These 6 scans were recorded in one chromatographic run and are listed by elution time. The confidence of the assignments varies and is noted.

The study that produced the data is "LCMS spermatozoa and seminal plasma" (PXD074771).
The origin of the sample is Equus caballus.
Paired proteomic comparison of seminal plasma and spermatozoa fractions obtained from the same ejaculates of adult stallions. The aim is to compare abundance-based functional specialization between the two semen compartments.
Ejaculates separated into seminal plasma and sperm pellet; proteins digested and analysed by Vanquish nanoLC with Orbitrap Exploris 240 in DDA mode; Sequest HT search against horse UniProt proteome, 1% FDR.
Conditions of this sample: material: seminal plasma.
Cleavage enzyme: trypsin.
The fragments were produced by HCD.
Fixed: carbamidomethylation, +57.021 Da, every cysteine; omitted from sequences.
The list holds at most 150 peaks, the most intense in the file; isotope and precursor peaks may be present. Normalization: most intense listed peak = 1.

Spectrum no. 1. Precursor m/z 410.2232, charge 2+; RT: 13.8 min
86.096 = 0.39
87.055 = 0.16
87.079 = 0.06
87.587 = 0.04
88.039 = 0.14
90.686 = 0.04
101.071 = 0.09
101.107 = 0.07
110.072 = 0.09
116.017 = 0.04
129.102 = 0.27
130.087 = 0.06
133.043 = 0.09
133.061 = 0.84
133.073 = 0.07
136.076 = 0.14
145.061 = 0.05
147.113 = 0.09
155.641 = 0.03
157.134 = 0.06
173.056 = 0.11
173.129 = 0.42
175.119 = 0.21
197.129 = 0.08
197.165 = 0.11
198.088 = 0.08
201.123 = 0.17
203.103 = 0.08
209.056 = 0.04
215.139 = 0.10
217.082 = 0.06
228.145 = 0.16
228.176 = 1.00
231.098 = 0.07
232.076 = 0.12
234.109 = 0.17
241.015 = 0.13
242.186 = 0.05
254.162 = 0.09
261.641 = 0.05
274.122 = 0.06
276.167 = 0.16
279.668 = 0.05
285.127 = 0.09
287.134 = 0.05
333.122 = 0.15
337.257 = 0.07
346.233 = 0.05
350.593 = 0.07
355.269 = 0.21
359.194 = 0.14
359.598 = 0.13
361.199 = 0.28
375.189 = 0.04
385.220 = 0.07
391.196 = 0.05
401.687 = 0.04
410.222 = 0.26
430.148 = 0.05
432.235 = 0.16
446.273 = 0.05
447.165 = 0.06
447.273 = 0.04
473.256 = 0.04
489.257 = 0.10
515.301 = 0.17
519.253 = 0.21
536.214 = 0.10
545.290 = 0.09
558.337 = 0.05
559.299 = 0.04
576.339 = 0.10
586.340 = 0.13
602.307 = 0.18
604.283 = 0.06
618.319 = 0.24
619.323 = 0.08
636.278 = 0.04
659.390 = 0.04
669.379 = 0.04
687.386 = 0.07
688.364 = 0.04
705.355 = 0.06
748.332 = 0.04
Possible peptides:
1. KLICATN (very likely)
Theoretical neutral mass: 818.4320 Da; Intensity explained: 30%; Peptide ends: one end was not made by the enzyme
Assignments: y1 (133.061), y2 (234.109), b2 (242.186), b3 (355.269), b4 (515.301), b5 (586.340), b6 (687.386), y2-NH3 (217.082), y3-H2O (287.134), y4-H2O (447.165), b3-H2O (337.257), b6-H2O (669.379), a1 (101.107), a6 (659.390), parent(2+) (410.222), internal-CAT (333.122), imm L/I (86.096), imm N (87.055), imm C(cam) (133.043)

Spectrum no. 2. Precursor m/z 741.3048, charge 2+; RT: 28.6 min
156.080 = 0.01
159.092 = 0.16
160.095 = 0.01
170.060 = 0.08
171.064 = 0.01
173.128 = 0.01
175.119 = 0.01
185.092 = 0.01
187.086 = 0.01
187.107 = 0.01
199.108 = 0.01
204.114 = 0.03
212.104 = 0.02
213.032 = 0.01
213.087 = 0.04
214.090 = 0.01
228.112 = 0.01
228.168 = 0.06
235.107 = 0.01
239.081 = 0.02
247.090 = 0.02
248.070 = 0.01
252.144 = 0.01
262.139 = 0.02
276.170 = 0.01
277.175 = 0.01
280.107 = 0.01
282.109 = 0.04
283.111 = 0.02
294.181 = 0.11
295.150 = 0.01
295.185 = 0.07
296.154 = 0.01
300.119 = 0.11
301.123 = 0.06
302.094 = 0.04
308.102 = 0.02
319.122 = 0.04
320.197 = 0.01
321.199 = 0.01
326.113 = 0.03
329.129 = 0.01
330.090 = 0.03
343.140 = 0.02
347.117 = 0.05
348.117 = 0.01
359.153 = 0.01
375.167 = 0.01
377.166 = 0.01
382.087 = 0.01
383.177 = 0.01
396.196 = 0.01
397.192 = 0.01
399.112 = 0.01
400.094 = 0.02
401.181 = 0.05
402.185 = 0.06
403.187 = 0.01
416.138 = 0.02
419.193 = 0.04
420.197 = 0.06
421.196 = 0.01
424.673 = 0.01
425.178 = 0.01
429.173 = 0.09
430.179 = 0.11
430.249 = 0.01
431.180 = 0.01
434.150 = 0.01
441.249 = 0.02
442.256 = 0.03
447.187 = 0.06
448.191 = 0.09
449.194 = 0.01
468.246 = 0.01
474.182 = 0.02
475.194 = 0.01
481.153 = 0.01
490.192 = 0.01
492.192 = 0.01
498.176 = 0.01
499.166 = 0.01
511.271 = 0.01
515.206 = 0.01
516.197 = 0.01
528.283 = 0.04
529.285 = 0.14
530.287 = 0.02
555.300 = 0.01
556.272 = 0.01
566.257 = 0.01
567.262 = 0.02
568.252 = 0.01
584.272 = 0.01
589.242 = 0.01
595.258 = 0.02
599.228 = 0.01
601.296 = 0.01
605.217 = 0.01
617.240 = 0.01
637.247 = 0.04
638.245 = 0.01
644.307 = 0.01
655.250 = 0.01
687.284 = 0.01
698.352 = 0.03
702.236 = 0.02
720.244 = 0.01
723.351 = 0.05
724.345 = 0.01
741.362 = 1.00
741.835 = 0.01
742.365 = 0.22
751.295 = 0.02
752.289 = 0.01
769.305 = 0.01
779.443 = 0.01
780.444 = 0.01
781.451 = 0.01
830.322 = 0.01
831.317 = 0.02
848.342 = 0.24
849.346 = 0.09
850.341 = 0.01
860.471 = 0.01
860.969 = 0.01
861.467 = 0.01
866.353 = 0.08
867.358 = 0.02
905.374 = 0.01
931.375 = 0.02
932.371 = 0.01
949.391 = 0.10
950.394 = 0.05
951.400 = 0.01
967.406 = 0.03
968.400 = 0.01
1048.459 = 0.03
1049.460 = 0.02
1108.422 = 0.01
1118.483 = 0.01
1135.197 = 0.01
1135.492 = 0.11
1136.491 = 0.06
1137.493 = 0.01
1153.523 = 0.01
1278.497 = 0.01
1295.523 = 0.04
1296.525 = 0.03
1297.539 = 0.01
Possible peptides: no peptide assigned

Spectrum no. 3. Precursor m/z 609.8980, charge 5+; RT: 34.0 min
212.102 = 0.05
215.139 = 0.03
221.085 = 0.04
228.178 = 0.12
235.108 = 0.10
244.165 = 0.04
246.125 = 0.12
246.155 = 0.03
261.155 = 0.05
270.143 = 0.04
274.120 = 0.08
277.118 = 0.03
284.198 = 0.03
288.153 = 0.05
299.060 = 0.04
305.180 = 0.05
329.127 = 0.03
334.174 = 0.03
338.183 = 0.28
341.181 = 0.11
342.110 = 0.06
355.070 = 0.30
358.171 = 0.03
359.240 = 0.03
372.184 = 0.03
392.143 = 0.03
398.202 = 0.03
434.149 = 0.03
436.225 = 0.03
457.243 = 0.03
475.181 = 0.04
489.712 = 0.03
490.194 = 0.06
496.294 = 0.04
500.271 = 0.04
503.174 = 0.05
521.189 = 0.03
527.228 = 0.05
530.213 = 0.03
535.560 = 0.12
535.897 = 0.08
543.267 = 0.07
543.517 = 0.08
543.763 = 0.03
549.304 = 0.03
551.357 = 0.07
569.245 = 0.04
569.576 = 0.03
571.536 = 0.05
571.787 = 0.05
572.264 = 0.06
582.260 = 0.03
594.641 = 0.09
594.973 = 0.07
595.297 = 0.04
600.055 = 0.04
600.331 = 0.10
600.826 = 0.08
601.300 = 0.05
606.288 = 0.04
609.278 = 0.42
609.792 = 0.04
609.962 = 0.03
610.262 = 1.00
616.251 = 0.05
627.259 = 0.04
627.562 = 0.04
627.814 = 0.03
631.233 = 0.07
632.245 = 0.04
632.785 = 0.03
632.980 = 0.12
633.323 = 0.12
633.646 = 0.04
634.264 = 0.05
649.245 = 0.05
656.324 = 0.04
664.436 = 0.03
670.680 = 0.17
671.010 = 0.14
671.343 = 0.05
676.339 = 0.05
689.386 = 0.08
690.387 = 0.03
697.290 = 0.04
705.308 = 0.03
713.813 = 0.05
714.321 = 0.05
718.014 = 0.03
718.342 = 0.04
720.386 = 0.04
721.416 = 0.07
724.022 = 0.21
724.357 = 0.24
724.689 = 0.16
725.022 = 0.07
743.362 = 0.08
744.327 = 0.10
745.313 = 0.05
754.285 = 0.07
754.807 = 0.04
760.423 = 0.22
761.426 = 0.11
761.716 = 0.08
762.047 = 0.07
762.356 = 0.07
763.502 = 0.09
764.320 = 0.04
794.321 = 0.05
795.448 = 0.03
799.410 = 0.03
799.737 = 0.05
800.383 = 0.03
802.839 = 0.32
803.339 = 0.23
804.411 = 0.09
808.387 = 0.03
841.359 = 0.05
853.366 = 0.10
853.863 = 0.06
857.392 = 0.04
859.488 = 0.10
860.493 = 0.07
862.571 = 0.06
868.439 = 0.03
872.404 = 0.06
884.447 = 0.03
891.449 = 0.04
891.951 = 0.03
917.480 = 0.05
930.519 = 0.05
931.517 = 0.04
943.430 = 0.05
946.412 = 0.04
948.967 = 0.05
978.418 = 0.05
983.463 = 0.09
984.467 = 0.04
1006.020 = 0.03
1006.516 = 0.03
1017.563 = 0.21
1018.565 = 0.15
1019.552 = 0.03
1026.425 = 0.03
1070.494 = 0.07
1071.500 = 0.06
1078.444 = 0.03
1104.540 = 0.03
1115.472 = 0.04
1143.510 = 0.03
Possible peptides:
1. QEDFELLCLDGTRKPVAEAESCHLAR as its M+1 isotope (very likely)
Theoretical neutral mass: 3043.4492 Da; Intensity explained: 23%
Assignments: y2 (246.155), y3 (359.240), y4 (496.294), y5 (656.324), y6 (743.362), y6(2+) (372.184), y7 (872.404), y8 (943.430), y9(3+) (358.171), y10 (1143.510), y10(2+) (572.264), y16(2+) (891.449), y16(3+) (594.641), y17(2+) (948.967), y17(3+) (632.980), y18(3+) (670.680), y19(3+) (724.022), y20(3+) (761.716), y21(3+) (799.410), b5 (649.245), b4-NH3 (503.174), b5-H2O (631.233), b6-H2O (744.327), b6-NH3 (745.313), b7-H2O (857.392), parent-NH3(5+) (606.288), internal-EDF (392.143), internal-EDFE (521.189), y16(3+) M+1 (594.973), y18(3+) M+1 (671.010), y18(3+) M+2 (671.343), y19(3+) M+1 (724.357), y19(3+) M+2 (724.689), y19(3+) M+3 (725.022), y20(3+) M+1 (762.047), y21(3+) M+1 (799.737), y16(2+) M+1 (891.951)

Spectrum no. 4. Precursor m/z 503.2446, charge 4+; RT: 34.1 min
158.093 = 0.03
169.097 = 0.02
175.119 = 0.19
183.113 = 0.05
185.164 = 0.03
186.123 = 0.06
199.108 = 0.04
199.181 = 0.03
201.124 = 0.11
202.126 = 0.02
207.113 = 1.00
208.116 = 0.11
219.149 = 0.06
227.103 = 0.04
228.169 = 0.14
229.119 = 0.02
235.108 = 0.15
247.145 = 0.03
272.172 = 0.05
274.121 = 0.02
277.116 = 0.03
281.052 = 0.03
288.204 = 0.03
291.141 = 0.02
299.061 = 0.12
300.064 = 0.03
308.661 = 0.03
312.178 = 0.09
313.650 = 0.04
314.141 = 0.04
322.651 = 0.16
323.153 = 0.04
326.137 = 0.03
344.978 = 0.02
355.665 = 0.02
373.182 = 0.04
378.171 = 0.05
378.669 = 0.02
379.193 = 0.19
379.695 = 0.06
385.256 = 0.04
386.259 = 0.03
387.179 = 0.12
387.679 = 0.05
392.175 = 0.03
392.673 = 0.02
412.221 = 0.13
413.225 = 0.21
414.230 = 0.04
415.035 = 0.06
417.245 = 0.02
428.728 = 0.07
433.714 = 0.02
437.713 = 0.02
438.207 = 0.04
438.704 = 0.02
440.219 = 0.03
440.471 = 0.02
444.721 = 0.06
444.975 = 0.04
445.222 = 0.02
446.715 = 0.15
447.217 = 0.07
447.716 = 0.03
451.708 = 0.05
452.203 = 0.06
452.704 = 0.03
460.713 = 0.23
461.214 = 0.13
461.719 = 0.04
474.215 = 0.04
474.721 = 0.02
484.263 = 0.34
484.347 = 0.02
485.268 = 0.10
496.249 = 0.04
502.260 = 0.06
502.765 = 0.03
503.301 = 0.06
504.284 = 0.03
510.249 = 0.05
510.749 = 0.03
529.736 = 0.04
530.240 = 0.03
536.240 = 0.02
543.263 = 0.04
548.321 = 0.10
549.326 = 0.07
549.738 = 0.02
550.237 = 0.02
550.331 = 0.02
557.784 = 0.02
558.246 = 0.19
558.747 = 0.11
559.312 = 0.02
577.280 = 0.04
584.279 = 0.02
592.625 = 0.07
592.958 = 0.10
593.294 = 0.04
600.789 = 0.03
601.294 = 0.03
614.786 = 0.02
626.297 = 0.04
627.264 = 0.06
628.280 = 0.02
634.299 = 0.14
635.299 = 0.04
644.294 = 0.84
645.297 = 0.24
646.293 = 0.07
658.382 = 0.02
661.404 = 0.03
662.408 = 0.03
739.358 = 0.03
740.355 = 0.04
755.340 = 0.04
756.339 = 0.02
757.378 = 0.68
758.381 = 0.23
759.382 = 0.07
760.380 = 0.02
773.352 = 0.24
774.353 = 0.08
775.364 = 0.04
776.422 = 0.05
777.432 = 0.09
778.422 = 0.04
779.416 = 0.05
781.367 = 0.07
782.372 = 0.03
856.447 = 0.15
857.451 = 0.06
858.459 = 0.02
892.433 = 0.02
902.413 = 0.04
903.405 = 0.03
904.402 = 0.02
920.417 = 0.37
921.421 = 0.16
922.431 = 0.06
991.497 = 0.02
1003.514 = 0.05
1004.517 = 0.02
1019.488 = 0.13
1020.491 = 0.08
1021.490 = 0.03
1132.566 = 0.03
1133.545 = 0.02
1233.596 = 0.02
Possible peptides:
1. DREGSHTFQGLFGCELR as its M+1 isotope (very likely)
Theoretical neutral mass: 2007.9221 Da; Intensity explained: 9%
Assignments: y1 (175.119), y2 (288.204), y3 (417.245), y4 (577.280), y5 (634.299), y6 (781.367), b7(2+) (392.175), b9(2+) (529.736), b10(2+) (558.246), b11(2+) (614.786), y1-NH3 (158.093), b10-NH3(2+) (549.738), a3 (373.182), b7(2+) M+1 (392.673), b9(2+) M+1 (530.240), b10-NH3(2+) M+1 (550.237), b10(2+) M+1 (558.747), y5 M+1 (635.299), y6 M+1 (782.372)

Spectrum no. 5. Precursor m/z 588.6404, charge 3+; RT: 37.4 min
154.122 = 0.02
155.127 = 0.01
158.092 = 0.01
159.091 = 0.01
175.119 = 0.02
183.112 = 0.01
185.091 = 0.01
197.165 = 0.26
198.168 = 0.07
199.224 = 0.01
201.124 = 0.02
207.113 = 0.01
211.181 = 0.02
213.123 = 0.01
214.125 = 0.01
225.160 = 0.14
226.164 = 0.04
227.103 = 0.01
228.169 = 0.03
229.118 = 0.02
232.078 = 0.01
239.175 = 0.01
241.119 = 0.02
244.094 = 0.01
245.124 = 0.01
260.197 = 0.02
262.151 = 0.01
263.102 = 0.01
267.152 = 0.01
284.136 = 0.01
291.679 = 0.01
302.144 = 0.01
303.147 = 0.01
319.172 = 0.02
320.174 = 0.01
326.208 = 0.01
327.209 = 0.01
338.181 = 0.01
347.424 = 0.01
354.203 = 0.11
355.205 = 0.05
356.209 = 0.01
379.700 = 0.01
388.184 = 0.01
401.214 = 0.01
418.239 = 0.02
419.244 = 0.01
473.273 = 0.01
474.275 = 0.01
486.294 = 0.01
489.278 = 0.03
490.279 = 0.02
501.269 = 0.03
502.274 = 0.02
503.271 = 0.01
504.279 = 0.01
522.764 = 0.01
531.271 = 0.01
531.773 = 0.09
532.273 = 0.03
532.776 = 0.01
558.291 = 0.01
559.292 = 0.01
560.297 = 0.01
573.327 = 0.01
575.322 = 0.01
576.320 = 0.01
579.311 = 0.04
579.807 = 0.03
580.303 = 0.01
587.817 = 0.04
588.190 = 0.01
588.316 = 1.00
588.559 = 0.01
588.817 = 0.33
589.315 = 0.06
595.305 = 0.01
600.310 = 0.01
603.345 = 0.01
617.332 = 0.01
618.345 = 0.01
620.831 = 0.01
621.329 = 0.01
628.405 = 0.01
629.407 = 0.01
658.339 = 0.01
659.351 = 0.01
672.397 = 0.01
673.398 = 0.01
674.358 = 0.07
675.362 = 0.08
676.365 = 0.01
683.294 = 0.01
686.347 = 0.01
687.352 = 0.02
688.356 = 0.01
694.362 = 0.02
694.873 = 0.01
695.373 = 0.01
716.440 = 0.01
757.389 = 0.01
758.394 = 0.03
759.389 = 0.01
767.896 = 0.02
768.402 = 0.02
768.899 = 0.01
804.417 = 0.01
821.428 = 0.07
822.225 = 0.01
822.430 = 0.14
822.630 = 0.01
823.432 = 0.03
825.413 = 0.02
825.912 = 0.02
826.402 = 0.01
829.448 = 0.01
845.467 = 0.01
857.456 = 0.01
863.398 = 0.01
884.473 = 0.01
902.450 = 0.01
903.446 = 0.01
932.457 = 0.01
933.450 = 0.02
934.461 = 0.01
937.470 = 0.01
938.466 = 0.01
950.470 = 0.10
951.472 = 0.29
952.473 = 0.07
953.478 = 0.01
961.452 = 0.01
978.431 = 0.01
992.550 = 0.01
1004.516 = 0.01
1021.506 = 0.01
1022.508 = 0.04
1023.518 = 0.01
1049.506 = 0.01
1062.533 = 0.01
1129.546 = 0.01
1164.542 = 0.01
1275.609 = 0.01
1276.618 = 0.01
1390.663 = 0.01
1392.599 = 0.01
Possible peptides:
1. LDFFAREPDVSPELK as its M+1 isotope (very likely)
Theoretical neutral mass: 1761.8938 Da; Intensity explained: 5%
Assignments: y2 (260.197), y4 (486.294), y5 (573.327), y6 (672.397), y8 (884.473), y11(2+) (620.831), y12(2+) (694.362), y13(2+) (767.896), y14(2+) (825.413), b2 (229.118), a2 (201.124), y11(2+) M+1 (621.329), y6 M+1 (673.398), y13(2+) M+1 (768.402), y13(2+) M+2 (768.899), y14(2+) M+1 (825.912)

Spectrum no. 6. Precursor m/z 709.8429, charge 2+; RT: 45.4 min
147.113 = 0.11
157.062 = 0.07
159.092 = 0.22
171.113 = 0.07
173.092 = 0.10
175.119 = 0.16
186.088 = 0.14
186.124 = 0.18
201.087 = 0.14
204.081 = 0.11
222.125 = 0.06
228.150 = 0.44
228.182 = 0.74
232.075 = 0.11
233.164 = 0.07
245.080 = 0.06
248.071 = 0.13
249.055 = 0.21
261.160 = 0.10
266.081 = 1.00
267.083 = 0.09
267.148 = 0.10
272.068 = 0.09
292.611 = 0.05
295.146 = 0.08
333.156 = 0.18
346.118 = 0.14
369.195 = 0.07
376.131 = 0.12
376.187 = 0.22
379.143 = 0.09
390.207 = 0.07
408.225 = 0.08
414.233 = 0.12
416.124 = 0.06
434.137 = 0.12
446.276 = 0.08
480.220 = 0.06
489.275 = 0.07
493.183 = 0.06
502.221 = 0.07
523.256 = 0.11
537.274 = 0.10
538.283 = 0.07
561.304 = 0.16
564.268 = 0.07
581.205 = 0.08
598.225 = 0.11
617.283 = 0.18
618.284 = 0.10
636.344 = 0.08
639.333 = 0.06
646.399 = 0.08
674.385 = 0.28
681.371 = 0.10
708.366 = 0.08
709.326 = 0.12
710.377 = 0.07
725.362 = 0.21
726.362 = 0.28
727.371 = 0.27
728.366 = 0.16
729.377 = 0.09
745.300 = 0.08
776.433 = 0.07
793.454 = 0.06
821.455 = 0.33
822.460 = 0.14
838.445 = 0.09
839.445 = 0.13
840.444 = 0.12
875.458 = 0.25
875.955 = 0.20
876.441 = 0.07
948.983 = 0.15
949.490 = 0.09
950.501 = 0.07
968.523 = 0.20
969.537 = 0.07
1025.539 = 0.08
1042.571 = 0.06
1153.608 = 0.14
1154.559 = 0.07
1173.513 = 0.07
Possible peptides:
1. GKLDFLFFGQCS (near certain)
Theoretical neutral mass: 1417.6700 Da; Intensity explained: 36%; Peptide ends: one end was not made by the enzyme
Assignments: y2 (266.081), y5 (598.225), y6 (745.300), b2 (186.124), b4 (414.233), b5 (561.304), b6 (674.385), b7 (821.455), b8 (968.523), b9 (1025.539), b10 (1153.608), y2-H2O (248.071), y3-H2O (376.131), y4-NH3 (434.137), y5-NH3 (581.205), internal-FGQ (333.156), internal-GQC (346.118), internal-LDF (376.187), internal-FLF (408.225), internal-FGQC (493.183), internal-DFLF (523.256), y2 M+1 (267.083), b7 M+1 (822.460)